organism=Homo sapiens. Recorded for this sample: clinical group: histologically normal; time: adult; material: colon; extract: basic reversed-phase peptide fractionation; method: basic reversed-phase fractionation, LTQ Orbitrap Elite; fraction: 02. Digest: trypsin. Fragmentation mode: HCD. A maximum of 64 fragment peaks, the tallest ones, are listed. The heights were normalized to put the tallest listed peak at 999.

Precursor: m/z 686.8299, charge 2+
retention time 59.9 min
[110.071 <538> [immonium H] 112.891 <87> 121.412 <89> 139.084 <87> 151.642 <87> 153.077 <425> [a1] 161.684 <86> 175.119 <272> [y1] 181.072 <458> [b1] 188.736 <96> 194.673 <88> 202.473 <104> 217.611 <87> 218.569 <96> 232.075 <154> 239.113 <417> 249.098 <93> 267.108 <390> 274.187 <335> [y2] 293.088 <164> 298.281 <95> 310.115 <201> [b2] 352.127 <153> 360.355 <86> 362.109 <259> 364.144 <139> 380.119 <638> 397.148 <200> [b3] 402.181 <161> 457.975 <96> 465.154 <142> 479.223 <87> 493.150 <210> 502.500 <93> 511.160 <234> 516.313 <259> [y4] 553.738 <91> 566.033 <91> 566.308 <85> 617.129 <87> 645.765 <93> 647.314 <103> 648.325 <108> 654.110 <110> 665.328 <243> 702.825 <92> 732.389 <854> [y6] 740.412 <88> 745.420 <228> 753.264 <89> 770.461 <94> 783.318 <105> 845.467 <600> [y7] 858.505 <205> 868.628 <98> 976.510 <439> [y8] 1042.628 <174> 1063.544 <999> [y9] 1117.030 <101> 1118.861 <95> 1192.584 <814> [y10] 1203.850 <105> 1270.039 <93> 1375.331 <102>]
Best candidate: (carb)-HESMISELEVR (99%)
PTMs: carbamylation on the N-terminus
Precursor mass error: -0.0 ppm
Share of listed intensity explained: 47%
Bonds covered: 8 of 10